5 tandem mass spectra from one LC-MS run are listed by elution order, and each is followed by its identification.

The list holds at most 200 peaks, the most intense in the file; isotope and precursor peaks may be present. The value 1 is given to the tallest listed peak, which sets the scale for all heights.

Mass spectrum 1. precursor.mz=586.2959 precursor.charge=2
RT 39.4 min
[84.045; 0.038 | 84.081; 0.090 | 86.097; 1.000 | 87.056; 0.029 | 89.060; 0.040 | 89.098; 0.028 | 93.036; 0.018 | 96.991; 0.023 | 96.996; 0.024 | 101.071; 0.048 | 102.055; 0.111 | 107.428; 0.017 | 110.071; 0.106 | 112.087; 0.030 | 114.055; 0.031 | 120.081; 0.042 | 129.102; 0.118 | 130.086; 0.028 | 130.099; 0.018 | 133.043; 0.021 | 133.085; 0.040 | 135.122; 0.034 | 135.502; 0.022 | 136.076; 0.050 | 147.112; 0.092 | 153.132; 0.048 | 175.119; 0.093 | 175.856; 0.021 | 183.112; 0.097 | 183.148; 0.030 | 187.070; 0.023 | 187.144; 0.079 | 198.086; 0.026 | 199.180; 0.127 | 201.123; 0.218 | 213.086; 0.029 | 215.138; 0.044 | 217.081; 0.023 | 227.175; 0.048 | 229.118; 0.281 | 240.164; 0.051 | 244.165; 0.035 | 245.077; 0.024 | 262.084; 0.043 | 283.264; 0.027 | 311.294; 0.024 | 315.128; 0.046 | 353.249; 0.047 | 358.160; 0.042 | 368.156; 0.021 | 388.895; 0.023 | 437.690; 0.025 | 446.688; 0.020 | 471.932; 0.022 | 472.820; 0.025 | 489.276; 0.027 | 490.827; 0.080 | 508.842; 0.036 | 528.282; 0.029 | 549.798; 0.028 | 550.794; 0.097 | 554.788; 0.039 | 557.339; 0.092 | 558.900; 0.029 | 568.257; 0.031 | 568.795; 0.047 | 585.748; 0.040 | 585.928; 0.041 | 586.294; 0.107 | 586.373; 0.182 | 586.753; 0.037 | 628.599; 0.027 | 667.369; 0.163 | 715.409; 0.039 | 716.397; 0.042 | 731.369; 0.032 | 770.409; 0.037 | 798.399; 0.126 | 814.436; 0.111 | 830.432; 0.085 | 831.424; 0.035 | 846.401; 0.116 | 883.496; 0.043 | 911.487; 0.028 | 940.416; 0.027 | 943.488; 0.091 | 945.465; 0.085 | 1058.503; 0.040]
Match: LDEFGEQLSK[Label:13C(6)] 99%
Theoretical neutral mass: 1170.5864 Da; Residues the ladder does not order: G5-Q7
Annotation: 84.045 imm(E-H2O), 86.097 imm(L/I), 101.071 imm(Q), 102.055 imm(E), 120.081 imm(F), 135.122 y1-H2O, 153.132 y1, 201.123 a2, 229.118 b2, 240.164 y2, 315.128 GEQ internal, 353.249 y3, 358.160 b3, 667.369 y6, 814.436 y7, 943.488 y8, 1058.503 y9

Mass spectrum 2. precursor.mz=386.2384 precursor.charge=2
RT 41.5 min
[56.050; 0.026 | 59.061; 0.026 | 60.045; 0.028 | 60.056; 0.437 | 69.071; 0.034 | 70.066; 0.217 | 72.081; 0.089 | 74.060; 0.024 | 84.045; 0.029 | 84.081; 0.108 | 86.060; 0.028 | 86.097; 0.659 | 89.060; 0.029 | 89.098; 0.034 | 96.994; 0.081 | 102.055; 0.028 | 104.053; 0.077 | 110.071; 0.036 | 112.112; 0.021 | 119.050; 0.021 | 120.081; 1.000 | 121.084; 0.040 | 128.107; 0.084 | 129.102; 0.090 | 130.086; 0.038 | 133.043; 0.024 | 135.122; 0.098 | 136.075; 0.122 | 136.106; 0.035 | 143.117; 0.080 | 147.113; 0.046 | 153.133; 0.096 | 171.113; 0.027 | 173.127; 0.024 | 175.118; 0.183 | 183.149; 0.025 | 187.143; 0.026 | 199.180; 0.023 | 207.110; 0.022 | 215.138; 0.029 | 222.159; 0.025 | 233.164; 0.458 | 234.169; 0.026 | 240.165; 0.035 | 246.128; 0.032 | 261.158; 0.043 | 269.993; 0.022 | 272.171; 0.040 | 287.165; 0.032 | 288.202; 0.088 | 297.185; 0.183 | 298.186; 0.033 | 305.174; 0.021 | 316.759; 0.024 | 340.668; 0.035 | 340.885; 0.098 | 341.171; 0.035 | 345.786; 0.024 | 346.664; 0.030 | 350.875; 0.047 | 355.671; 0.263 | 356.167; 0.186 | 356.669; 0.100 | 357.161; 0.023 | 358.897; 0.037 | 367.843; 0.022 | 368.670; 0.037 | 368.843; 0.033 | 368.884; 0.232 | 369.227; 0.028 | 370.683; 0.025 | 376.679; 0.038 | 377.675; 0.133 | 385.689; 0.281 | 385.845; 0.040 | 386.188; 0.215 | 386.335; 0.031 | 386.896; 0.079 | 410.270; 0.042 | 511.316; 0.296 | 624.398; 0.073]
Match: FLTLGSK[Label:13C(6)] 95%
Theoretical neutral mass: 770.4634 Da; Residues the ladder does not order: none
Annotation: 60.045 imm(S), 74.060 imm(T), 86.097 imm(L/I), 120.081 imm(F), 121.084 imm(F) isotope, 135.122 y1-H2O, 136.106 y1-NH3, 143.117 LG-CO internal, 153.133 y1, 171.113 LG internal, 187.143 LT-CO internal, 215.138 LT internal, 233.164 a2, 234.169 a2 isotope, 240.165 y2, 261.158 b2, 297.185 y3, 298.186 y3 isotope, 410.270 y4, 511.316 y5, 624.398 y6

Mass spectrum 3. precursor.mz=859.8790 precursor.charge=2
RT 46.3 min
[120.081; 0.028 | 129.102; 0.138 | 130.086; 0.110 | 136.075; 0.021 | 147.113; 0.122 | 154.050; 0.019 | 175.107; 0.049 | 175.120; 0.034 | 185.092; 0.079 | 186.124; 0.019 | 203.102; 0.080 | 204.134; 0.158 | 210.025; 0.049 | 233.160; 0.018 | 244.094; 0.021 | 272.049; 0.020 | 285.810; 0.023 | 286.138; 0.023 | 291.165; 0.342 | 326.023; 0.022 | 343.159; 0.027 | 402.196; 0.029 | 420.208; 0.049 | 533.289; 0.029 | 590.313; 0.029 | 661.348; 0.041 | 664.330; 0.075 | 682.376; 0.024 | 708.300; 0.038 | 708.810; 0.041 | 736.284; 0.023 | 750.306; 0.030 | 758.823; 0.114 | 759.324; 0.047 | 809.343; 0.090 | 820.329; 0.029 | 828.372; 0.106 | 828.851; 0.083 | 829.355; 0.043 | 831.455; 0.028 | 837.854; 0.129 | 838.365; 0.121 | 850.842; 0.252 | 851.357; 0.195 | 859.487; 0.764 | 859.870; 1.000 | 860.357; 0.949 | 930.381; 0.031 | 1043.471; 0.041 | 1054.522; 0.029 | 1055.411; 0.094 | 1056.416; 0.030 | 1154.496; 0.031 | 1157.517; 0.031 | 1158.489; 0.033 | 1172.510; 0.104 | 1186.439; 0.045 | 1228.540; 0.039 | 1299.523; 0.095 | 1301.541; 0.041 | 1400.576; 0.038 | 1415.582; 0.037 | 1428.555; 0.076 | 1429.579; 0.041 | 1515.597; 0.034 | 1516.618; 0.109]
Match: TTTNEELEDMLESGK with a sodium ion in place of a proton (+21.982 Da); the site is not settled 90%
Annotation: 129.102 y1-H2O, 130.086 y1-NH3, 147.113 y1, 175.107 a2, 185.092 b2-H2O, 186.124 y2-H2O, 203.102 b2, 204.134 y2, 244.094 NE internal, 286.138 b3-H2O, 291.165 y3, 402.196 y4-H2O, 420.208 y4, 533.289 y5, 664.330 y6, 708.300 y12 2+, 750.306 y13-NH3 2+, 758.823 y13 2+, 759.324 y13 2+ isotope, 809.343 y14 2+, 851.357 precursor-NH3 2+, 859.870 precursor 2+, 930.381 y8, 1043.471 y9, 1055.411 b9, 1056.416 b9 isotope, 1154.496 y10-H2O, 1172.510 y10, 1186.439 b10, 1299.523 b11, 1301.541 y11, 1400.576 a12, 1415.582 y12, 1428.555 b12, 1515.597 b13, 1516.618 y13

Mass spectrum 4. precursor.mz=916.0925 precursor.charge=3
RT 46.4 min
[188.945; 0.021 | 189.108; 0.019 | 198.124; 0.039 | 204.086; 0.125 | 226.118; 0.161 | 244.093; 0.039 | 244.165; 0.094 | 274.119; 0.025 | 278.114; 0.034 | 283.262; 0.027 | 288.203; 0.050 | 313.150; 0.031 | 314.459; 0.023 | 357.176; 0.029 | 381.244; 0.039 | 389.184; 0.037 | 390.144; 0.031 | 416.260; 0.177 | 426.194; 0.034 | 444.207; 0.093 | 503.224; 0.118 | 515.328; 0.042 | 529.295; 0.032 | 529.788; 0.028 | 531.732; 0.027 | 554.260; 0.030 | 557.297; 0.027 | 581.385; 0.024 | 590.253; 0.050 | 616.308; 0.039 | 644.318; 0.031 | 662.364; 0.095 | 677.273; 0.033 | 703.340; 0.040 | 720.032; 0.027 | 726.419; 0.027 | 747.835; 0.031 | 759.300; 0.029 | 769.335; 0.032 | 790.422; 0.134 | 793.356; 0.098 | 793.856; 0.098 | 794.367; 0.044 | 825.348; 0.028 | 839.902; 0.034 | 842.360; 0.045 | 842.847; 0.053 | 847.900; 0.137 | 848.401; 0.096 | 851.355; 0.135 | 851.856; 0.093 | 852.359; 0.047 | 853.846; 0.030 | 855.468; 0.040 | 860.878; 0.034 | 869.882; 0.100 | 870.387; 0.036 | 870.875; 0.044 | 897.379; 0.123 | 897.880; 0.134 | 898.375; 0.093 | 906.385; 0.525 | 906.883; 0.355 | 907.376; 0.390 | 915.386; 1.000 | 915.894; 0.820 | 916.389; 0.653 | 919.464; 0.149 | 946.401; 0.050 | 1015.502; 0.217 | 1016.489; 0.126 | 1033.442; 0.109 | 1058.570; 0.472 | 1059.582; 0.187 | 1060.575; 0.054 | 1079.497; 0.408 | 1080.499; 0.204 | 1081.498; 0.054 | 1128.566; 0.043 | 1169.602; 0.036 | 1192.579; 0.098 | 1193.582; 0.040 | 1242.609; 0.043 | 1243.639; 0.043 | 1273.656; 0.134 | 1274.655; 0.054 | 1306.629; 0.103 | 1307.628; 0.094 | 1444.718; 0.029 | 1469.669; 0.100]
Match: WTC[Carbamidomethyl]TQSSISPQYNIC[Carbamidomethyl]EQM[Oxidation]VQIR with an M+1 precursor 99%
Theoretical neutral mass: 2744.2357 Da; Residues the ladder does not order: W1-Q5, S6-S9, P10-Y12, I21-R22
Annotation: 288.203 y2, 313.150 SPQ internal, 389.184 PQY internal, 390.144 C[Carbamidomethyl]TQ internal, 416.260 y3, 503.224 PQYN internal, 515.328 y4, 531.732 y8-NH3 2+, 616.308 PQYNI internal, 662.364 y5, 677.273 b5, 726.419 y6-CH4SO, 790.422 y6, 847.900 y13 2+, 848.401 y13 2+ isotope, 855.468 y7-CH4SO, 919.464 y7, 946.401 b8-H2O, 1015.502 y8-CH4SO, 1033.442 b9-H2O, 1079.497 y8, 1080.499 y8 isotope, 1081.498 y8 2nd isotope, 1192.579 y9, 1193.582 y9 isotope, 1306.629 y10, 1307.628 y10 isotope

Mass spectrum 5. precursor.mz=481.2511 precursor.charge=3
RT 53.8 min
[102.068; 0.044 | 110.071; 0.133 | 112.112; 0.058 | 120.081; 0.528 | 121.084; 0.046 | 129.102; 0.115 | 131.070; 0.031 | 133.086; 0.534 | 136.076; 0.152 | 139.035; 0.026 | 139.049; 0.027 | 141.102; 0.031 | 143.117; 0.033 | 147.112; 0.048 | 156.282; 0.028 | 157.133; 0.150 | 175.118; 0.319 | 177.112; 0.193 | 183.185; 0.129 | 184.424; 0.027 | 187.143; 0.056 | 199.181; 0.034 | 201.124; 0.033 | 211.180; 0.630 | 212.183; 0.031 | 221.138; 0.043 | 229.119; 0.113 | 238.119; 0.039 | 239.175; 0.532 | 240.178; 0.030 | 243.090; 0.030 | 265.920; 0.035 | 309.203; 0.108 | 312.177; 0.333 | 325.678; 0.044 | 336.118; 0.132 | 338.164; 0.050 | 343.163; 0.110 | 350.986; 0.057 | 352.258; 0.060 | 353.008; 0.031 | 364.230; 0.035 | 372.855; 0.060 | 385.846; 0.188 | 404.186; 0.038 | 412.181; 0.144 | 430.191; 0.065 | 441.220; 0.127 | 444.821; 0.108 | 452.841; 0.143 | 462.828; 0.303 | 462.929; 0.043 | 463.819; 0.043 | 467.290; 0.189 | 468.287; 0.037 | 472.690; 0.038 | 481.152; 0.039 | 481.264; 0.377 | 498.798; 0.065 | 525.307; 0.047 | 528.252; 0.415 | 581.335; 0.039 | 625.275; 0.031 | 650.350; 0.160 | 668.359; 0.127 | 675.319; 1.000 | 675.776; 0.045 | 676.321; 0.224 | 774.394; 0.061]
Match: [Delta:H(2)C(2)]-IVLDNSVFSEHR 90%
Theoretical neutral mass: 1440.7361 Da; Residues the ladder does not order: I1-V2
Annotation: 110.071 imm(H), 112.112 a1, 120.081 imm(F), 121.084 imm(F) isotope, 175.118 y1, 201.124 LD-CO internal, 211.180 a2, 212.183 a2 isotope, 229.119 LD internal, 239.175 b2, 240.178 b2 isotope, 312.177 y2, 338.164 y5 2+, 343.163 LDN internal, 352.258 b3, 430.191 LDNS internal, 441.220 y3, 467.290 b4, 528.252 y4, 581.335 b5, 650.350 b6-H2O, 668.359 b6, 675.319 y5, 676.321 y5 isotope, 774.394 y6

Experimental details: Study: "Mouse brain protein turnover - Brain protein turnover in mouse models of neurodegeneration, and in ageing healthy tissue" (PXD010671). The sample was prepared from Mus musculus. The study combines metabolic labelling of live mice with heavy lysine (K6) and proteomic profiling to measure protein turnover and abundance in brain and spinal cord. Mouse models of neurodegeneration (TgCRND8, App NL-F knockin, SOD1-G93A) at presymptomatic and symptomatic ages are compared with age-matched wild-type mice, and ageing wild-type mice are also compared. Sample details: medium: heavy lysine (13C6-lysine) diet. Cleaved with trypsin. Fragmentation was carried out by HCD, with Q Exactive as the instrument.